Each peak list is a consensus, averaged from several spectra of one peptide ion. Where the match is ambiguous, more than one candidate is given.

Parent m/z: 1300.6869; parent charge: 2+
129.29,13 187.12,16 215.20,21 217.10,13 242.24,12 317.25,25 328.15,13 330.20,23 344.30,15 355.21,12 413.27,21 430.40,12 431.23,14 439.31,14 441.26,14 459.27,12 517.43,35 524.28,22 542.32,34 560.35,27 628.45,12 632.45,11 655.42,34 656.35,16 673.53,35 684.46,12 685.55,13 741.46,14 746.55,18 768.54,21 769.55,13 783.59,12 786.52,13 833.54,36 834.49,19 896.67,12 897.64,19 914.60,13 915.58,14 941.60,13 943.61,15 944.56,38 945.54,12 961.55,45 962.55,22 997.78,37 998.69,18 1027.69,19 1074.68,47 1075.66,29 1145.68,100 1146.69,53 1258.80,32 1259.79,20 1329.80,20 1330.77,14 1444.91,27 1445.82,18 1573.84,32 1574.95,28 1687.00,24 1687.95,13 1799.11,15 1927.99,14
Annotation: 317.25 y3 +GLK, 430.40 y4 +L, 517.43 y5 +S, 632.45 y6 +D, 746.55 y7 +N, 833.54 y8 +S, 961.55 y9 +Q, 1074.68 y10 +I, 1145.68 y11 +A, 1258.80 y12 +I, 1329.80 y13 +A, 1444.91 y14 +D, 1573.84 y15 +E, 1687.00 y16 +L, 1927.99 y18 +LQ, 215.20 b2 +TL, 344.30 b3 +E, 431.23 b4 +S, 560.35 b5 +E, 673.53 b6 +I, 786.52 b7 +L, 914.60 b8 +Q, 1027.69 b9 +L, 242.24 y2-H2O, 943.61 y9-H2O, 944.56 y9-NH3, 413.27 b4-H2O, 542.32 b5-H2O, 655.42 b6-H2O, 768.54 b7-H2O, 896.67 b8-H2O, 897.64 b8-NH3, 187.12 a2, 656.35 b6-H2O 13C, 769.55 b7-H2O 13C, 834.49 y8 13C, 945.54 y9-NH3 13C, 962.55 y9 13C, 1075.66 y10 13C, 1146.69 y11 13C, 1259.79 y12 13C, 1330.77 y13 13C, 1445.82 y14 13C, 1574.95 y15 13C, 1687.95 y16 13C
Candidates, best first: {"TLESEILQLEDAIAIQSNDSLGLK": "99%"}
Modifications: none; Elemental formula: C112H190N28O42; Intensity explained: 79%; Cleavages seen: 20 of 23; Residues the ladder does not order: T1-L2, G22-K24

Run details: In terms of species, the sample is from Zea mays. The fragmentation method was HCD. MS2 resolution: low (0.5 m/z tolerance).